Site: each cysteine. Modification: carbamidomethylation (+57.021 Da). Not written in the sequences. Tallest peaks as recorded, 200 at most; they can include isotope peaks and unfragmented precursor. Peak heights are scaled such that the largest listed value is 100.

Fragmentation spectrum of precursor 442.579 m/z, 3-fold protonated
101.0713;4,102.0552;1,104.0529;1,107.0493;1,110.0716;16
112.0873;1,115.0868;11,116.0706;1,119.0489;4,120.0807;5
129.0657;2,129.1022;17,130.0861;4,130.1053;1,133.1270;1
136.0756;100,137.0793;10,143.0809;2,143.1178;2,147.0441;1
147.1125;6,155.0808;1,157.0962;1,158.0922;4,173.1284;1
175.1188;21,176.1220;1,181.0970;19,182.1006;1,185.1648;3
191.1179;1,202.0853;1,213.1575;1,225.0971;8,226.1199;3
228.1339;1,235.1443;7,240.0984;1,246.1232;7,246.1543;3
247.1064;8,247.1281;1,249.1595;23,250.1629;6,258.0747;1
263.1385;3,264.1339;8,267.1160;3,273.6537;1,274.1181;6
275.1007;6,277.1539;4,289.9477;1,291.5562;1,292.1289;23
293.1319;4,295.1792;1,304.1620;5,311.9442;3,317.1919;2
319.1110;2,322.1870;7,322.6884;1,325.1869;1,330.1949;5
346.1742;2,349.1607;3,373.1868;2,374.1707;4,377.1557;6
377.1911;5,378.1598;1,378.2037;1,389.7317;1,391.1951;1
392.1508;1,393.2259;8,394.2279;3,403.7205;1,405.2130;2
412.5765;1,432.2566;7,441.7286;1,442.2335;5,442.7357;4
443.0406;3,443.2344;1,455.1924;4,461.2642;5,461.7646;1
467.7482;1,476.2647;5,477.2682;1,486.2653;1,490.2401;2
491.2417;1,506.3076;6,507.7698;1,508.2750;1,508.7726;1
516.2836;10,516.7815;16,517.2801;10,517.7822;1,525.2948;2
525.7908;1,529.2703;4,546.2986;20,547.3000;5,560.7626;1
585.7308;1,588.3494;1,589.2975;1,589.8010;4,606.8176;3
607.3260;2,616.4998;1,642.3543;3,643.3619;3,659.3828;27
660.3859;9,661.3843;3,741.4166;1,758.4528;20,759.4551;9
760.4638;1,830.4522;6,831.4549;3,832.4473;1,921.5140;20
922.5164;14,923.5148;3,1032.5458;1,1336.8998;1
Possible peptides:
  IYQYVINKER, 99%
PTMs: none | Share of listed intensity explained: 62% | Protein match: CTP synthase 1 (CTPS1, P17812) | Residues: 93-102 | Organism: Homo sapiens
Fragment matches:
m/z 101.0713: immonium Q
m/z 102.0552: immonium E
m/z 112.0873: immonium R-NH3
m/z 136.0756: immonium Y
m/z 137.0793: immonium Y 13C
m/z 158.0922: y1-NH3
m/z 175.1188: y1
m/z 176.1220: y1 13C
m/z 185.1648: internal VI-CO
m/z 213.1575: internal VI
m/z 228.1339: internal IN
m/z 235.1443: internal YV-CO
m/z 249.1595: a2
m/z 250.1629: a2 13C
m/z 263.1385: internal YV
m/z 264.1339: internal YQ-CO
m/z 273.6537: y4^2
m/z 277.1539: b2
m/z 292.1289: internal YQ
m/z 293.1319: internal YQ 13C
m/z 304.1620: y2
m/z 330.1949: y5^2
m/z 391.1951: internal QYV
m/z 405.2130: b3
m/z 432.2566: y3
m/z 455.1924: internal YQY
m/z 461.2642: y7^2
m/z 461.7646: y7^2 13C
m/z 516.2836: y8-H2O^2
m/z 516.7815: y8-NH3^2
m/z 517.2801: y8-NH3^2 13C
m/z 517.7822: y8-NH3^2 13C2
m/z 525.2948: y8^2
m/z 529.2703: y4-NH3
m/z 546.2986: y4
m/z 547.3000: y4 13C
m/z 606.8176: y9^2
m/z 642.3543: y5-NH3
m/z 659.3828: y5
m/z 660.3859: y5 13C
m/z 661.3843: y5 13C2
m/z 758.4528: y6
m/z 759.4551: y6 13C
m/z 760.4638: y6 13C2
m/z 921.5140: y7
m/z 922.5164: y7 13C
m/z 923.5148: y7 13C2
m/z 1032.5458: y8-NH3

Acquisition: The specimen is from Homo sapiens. Conditions of this sample: material: cultured cells; fraction: HILIC fraction 13. Proteins were proteolysed with trypsin. Spectra were acquired by HCD fragmentation.